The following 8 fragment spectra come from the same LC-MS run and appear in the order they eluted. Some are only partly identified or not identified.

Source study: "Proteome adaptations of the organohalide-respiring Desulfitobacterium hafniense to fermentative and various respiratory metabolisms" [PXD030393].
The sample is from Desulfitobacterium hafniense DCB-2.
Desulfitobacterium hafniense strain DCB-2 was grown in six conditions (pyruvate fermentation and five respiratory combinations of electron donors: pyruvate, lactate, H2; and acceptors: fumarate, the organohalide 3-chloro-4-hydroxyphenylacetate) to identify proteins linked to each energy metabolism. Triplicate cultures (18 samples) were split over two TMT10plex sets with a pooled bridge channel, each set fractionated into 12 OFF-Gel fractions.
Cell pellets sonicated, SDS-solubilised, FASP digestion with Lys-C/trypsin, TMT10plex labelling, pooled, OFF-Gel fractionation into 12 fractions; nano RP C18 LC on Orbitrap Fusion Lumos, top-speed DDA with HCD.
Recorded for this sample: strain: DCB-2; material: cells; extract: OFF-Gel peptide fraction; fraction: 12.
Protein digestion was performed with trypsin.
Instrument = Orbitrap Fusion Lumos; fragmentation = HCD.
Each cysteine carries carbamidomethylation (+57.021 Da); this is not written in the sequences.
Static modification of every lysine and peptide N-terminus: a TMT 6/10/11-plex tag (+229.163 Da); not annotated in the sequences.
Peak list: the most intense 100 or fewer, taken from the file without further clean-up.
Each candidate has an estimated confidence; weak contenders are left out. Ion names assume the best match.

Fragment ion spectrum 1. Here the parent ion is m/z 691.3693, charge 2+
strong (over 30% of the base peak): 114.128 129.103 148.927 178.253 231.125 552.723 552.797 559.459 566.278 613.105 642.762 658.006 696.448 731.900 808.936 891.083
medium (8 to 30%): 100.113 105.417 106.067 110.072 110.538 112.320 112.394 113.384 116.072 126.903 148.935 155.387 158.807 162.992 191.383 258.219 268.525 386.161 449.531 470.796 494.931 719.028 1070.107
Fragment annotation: no assignments
First choice: none found
Precursor neutral mass: 1380.724 Da

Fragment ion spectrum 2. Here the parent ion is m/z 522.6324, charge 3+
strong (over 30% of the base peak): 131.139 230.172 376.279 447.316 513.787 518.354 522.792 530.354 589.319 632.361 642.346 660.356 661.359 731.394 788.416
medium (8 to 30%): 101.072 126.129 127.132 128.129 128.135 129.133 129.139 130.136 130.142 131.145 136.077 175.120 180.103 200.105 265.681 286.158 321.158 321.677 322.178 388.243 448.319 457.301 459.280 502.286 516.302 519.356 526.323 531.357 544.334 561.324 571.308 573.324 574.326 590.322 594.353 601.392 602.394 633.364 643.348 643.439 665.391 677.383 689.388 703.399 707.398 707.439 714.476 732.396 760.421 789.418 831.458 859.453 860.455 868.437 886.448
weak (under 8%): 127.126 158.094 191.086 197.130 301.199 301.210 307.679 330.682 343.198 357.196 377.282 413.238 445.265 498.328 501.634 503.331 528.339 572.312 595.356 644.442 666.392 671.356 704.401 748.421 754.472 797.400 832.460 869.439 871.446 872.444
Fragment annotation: no assignments
First choice: unassigned
Precursor neutral mass: 1564.875 Da

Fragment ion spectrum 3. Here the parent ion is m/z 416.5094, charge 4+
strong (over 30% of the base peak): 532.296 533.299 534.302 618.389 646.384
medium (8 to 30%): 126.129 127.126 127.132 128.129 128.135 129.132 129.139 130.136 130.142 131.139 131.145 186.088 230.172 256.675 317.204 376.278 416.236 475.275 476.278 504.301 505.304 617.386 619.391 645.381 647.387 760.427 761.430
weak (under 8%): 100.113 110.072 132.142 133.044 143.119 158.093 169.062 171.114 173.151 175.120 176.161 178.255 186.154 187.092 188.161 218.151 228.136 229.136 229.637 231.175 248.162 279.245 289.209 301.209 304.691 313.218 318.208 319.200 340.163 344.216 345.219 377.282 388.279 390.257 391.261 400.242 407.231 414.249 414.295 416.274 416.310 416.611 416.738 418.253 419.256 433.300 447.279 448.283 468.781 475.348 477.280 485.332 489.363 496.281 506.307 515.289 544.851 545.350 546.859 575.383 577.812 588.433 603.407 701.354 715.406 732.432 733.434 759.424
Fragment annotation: no assignments
First choice: none found
Precursor neutral mass: 1662.008 Da

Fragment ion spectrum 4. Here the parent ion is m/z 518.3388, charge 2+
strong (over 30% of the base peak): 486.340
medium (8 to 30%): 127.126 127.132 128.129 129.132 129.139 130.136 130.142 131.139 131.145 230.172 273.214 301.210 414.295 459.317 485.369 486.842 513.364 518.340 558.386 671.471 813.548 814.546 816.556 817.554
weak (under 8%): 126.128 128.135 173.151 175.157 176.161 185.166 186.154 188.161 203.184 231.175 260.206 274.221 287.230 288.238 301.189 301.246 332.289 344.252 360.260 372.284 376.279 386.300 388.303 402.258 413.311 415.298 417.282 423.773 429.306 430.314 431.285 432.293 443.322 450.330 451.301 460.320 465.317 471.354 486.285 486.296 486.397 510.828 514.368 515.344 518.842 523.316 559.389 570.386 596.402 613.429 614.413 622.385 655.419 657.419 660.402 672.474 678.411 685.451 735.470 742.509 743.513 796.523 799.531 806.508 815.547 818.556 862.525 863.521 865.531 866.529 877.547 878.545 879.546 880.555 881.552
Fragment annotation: no assignments
First choice: not identified
Precursor neutral mass: 1034.663 Da

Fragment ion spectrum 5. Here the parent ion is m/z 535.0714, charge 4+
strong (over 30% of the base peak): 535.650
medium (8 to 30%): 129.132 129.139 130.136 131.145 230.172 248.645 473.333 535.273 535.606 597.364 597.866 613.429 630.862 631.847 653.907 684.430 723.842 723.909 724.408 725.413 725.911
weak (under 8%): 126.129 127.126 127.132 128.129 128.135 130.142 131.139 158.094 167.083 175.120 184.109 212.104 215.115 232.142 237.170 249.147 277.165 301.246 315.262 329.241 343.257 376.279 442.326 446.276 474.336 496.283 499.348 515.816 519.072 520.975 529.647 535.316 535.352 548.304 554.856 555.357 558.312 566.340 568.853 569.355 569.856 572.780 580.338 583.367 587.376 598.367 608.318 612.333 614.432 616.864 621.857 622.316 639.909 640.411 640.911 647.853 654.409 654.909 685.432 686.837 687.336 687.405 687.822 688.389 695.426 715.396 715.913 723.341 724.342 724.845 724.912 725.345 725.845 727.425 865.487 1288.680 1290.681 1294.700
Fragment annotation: no assignments
First choice: not identified
Precursor neutral mass: 2136.256 Da

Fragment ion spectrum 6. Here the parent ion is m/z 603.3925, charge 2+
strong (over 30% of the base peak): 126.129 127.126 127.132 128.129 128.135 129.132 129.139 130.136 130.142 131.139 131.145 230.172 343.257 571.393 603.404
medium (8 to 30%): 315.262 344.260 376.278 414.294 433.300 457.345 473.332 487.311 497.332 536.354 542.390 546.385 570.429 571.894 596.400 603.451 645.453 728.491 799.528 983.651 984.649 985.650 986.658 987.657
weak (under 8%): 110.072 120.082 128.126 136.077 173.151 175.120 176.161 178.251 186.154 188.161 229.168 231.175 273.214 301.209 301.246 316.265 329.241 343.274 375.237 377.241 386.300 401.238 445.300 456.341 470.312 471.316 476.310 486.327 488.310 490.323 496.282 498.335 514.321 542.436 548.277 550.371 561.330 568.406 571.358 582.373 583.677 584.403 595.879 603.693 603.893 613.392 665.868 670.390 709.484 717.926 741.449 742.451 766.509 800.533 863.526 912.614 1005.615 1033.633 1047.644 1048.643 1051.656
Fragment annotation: 376.278 y(1), 433.300 y(2), 546.385 y(3), 645.453 y(4), 863.526 y(6), 343.257 b(1), 414.294 b(2), 561.330 b(3), 728.491 y(5)-CH4SO, 799.528 y(6)-CH4SO, 497.332 b(3)-CH4SO, 596.400 b(4)-CH4SO, 709.484 b(5)-CH4SO, 766.509 b(6)-CH4SO, 315.262 a(1), 386.300 a(2), 571.393 prec-CH4SO++, 230.172 whole tag, 126.129 tag reporter, 127.126 tag reporter, 127.132 tag reporter, 128.126 tag reporter, 128.129 tag reporter, 128.135 tag reporter, 129.132 tag reporter, 129.139 tag reporter, 130.136 tag reporter, 130.142 tag reporter, 131.139 tag reporter, 131.145 tag reporter, 231.175 whole tag M+1, 316.265 a(1) M+1, 344.260 b(1) M+1, 498.335 b(3)-CH4SO M+1, 571.894 prec-CH4SO++ M+1, 800.533 y(6)-CH4SO M+1
First choice: LAM(ox)VLGK (0.80)
Precursor neutral mass: 1204.770 Da

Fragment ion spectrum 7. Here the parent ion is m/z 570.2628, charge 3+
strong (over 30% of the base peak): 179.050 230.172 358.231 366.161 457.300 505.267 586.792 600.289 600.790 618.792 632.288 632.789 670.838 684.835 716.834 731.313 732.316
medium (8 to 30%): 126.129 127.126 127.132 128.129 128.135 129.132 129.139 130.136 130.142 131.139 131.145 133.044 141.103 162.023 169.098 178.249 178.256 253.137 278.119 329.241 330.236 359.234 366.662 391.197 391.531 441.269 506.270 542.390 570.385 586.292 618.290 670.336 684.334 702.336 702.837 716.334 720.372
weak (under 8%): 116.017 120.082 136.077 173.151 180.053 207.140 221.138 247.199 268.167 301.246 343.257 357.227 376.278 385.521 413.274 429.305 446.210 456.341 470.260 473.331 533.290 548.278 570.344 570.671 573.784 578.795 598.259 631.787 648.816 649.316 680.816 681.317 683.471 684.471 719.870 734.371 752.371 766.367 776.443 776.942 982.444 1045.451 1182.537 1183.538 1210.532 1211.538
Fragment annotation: no assignments
First choice: no peptide assigned
Precursor neutral mass: 1707.767 Da

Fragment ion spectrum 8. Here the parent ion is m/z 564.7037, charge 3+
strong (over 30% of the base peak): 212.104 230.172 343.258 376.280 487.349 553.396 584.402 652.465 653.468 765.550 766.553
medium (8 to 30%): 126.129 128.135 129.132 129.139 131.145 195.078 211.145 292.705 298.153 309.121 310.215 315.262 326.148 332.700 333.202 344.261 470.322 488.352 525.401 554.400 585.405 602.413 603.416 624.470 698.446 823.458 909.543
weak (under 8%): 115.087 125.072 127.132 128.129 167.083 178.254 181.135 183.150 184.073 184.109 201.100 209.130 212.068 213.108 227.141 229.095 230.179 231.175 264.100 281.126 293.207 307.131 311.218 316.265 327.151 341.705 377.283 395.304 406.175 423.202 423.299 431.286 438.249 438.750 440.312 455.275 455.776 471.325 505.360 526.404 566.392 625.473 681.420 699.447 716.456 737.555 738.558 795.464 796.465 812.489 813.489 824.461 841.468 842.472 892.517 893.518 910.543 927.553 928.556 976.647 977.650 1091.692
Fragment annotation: no assignments
First choice: no peptide assigned
Precursor neutral mass: 1691.089 Da